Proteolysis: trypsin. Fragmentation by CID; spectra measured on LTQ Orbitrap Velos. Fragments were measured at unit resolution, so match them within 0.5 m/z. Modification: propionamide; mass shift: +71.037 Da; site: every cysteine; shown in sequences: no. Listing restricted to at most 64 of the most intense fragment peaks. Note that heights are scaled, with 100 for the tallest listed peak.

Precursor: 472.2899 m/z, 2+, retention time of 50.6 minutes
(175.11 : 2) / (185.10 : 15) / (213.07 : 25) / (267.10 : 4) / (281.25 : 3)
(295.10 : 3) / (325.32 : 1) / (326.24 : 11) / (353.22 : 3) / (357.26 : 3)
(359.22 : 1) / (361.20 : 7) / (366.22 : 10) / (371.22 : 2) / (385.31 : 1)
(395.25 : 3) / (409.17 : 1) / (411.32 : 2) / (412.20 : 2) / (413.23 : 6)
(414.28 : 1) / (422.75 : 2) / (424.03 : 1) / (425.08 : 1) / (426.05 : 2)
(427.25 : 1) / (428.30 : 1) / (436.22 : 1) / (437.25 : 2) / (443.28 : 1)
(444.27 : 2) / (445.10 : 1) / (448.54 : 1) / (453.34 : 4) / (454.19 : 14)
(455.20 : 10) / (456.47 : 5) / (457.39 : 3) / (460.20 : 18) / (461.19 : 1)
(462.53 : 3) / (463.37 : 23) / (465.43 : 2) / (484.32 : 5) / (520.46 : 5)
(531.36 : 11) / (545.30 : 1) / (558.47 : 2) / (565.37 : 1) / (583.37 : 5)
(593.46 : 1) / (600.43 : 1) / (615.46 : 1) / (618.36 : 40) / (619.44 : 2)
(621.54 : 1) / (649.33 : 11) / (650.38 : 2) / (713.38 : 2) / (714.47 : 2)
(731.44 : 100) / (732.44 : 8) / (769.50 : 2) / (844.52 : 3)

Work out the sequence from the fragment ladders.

Neutral precursor mass: 942.565 Da, from m/z 472.2899 at charge 2+.

y-ion ladder, read starting at the C-terminus, from H2O plus a proton (19.018):
y2 361.20: +342.18 = possibly R + W
y3 460.20: +99.00 = V
y4 531.36: +71.16 = A
y5 618.36: +87.00 = S
y6 731.44: +113.08 = L/I
y7 844.52: +113.08 = L/I
Spacing between the final y ion and MH+: 99.05 = V

b series read N-terminus first; origin at a proton (1.007):
b2 213.07: +212.06 = possibly D + P, or L/I + V
b3 326.24: +113.17 = L/I
b4 413.23: +86.99 = S
b5 484.32: +71.09 = A
b6 583.37: +99.05 = V
How far from the last b ion to MH+ minus water? 342.19 = possibly R + W

Partial sequence: VLLSAV[342.18]. Mass does not tell L from I, so L stands for either.

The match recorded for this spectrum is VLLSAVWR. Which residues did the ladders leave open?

WR accounts for the 342.18 gap (calc. 342.180).
The whole peptide comes to 942.565 Da, against 942.565 measured.

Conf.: 99%
Annotation:
  185.10 a2+
  213.07 b2+
  326.24 b3+
  361.20 y2+
  366.22 y6++
  395.25 b4-H2O+
  413.23 b4+
  414.28 b4+ 13C
  460.20 y3+
  461.19 y3+ 13C
  463.37 precursor-H2O++
  484.32 b5+
  531.36 y4+
  583.37 b6+
  618.36 y5+
  619.44 y5+ 13C
  714.47 y6-NH3+
  731.44 y6+
  732.44 y6+ 13C
  844.52 y7+